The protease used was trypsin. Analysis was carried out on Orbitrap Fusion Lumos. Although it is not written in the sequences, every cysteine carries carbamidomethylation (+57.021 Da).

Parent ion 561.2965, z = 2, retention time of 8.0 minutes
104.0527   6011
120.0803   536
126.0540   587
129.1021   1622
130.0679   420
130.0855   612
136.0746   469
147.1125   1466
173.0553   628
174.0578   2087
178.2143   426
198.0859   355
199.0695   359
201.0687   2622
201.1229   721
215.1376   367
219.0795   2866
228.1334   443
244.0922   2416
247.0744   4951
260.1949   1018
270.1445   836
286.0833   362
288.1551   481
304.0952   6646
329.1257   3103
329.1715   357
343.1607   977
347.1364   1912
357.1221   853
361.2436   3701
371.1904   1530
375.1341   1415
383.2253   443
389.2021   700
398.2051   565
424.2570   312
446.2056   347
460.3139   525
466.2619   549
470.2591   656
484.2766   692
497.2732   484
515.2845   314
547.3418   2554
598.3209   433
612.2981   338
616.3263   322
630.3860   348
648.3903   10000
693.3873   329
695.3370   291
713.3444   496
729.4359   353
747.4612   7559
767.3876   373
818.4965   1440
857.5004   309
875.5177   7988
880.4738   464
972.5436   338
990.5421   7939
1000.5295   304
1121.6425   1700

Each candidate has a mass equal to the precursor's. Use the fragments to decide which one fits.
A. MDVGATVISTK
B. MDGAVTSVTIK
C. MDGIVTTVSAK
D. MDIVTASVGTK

The answer is B. Matched b and y ions per candidate: 6 for A, 13 for B, 6 for C and 4 for D.

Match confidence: confident, 99%
Peak assignments: {"104.05": "imm. M", "129.10": "y1-18", "130.09": "y1-17", "147.11": "y1", "173.06": "internal DG", "201.12": "internal VT", "215.14": "internal TI", "219.08": "a2", "228.13": "internal GAV", "244.09": "internal DGA", "247.07": "b2", "260.19": "y2", "270.14": "internal VTS-18", "286.08": "b3-18", "288.16": "internal VTS", "304.10": "b3", "343.16": "internal DGAV", "347.14": "a4", "357.12": "b4-18", "361.24": "y3", "375.13": "b4", "389.20": "internal TSVT", "460.31": "y4", "547.34": "y5", "630.39": "y6-18", "648.39": "y6", "747.46": "y7", "818.50": "y8", "857.50": "y9-18", "875.52": "y9", "990.54": "y10"}